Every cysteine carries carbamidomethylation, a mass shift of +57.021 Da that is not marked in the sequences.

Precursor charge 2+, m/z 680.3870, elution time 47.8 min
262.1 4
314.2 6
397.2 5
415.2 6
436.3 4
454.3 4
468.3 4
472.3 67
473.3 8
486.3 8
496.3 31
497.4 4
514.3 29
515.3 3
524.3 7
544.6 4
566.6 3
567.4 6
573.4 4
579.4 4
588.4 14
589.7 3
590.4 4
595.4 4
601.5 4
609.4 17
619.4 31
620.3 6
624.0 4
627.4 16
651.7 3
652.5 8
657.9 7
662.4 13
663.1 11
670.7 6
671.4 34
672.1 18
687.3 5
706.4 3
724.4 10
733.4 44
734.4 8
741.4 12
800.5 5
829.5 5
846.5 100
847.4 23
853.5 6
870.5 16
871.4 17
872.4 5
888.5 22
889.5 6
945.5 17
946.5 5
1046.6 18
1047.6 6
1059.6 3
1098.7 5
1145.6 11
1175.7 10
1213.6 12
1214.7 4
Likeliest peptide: LAETVLNFPLDK
Confidence in the match: 99%
Elemental formula: C63H102N14O19
Theoretical neutral mass: 1358.7446 Da
Explained intensity: 80%
Bonds covered: 10 of 11
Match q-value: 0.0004
Neutral mass: 1358.759 Da
Peak annotations: 262.1 -> y2 | 314.2 -> b3 | 397.2 -> b4-18 | 415.2 -> b4 | 454.3 -> y4-18 | 472.3 -> y4 | 486.3 -> a5 | 496.3 -> b5-18 | 497.4 -> b5-18 M+1 | 514.3 -> b5 | 515.3 -> b5 M+1 | 588.4 -> y10^2 | 609.4 -> b6-18 | 619.4 -> y5 | 620.3 -> y5 M+1 | 624.0 -> y11^2 | 627.4 -> b6 | 671.4 -> p-18^2 | 724.4 -> b7-17 | 733.4 -> y6 | 734.4 -> y6 M+1 | 741.4 -> b7 | 829.5 -> y7-17 | 846.5 -> y7 | 847.4 -> y7 M+1 | 870.5 -> b8-18 | 871.4 -> b8-17 | 872.4 -> b8-17 M+1 | 888.5 -> b8 | 889.5 -> b8 M+1 | 945.5 -> y8 | 946.5 -> y8 M+1 | 1046.6 -> y9 | 1047.6 -> y9 M+1 | 1098.7 -> b10 | 1175.7 -> y10 | 1213.6 -> b11 | 1214.7 -> b11 M+1

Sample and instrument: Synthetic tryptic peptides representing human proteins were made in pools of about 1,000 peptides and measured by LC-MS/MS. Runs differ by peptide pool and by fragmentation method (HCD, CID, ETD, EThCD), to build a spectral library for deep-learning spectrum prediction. Sample details: run type: standard; material: synthetic tryptic peptide pool. Measured on Orbitrap Fusion ETD (CID). The fragment scans are low resolution (about ±0.5 m/z). These are synthetic peptides, not a digest.